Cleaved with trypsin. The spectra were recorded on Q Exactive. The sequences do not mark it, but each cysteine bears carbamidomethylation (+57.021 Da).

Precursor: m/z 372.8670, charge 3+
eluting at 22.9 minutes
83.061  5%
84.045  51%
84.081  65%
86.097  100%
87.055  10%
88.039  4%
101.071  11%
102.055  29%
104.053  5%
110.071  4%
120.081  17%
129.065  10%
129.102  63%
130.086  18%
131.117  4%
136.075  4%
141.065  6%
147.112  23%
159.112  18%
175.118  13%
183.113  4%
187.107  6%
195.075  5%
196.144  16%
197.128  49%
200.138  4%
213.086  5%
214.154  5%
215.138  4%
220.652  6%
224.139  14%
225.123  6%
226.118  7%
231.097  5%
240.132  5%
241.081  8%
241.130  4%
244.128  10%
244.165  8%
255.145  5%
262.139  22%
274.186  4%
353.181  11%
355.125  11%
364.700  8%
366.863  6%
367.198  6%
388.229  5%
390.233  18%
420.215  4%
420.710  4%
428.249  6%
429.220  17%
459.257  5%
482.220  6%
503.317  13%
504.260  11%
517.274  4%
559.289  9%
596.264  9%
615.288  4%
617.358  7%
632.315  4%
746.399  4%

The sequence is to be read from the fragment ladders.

The precursor sits at m/z 372.8670 with charge 3+, so the neutral mass is 1115.579 Da.

The y ladder begins at 19.018 (water plus a proton) and is read from the C-terminus:
y1 147.112: +128.094 = K
y2 262.139: +115.027 = D
y3 390.233: +128.094 = K
y4 503.317: +113.084 = L/I
y5 617.358: +114.041 = N
y6 746.399: +129.041 = E
Step from the last y ion to MH+: 370.19 = an unassigned stretch

These steps get as far as <370.19>ENLKDK, leaving the gaps open. Leu and Ile weigh the same, so both are written L.

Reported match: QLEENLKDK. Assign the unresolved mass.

The gap of 370.19 is QLE, calculated 370.185.
The whole peptide comes to 1115.582 Da, against 1115.579 measured.

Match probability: 0.99
Identified fragments: Imm-E-H2O at 84.05, Imm-K-NH3 at 84.08, Imm-L/I at 86.10, Imm-N at 87.06, Imm-D at 88.04, a1+ at 101.07, Imm-E at 102.06, y1-H2O+ at 129.10, y1-NH3+ at 130.09, y1+ at 147.11, y3-NH3++ at 187.11, a2+ at 214.15, b2-H2O+ at 224.14, b2-NH3+ at 225.12, y2-H2O+ at 244.13, y2+ at 262.14, b3-H2O+ at 353.18, y6-H2O++ at 364.70, precursor-H2O+++ at 366.86, precursor-H2O+++ isotope at 367.20, y3+ at 390.23, y7-H2O++ at 429.22, b4-H2O+ at 482.22, y4+ at 503.32, b5-H2O+ at 596.26, y5+ at 617.36, y6+ at 746.40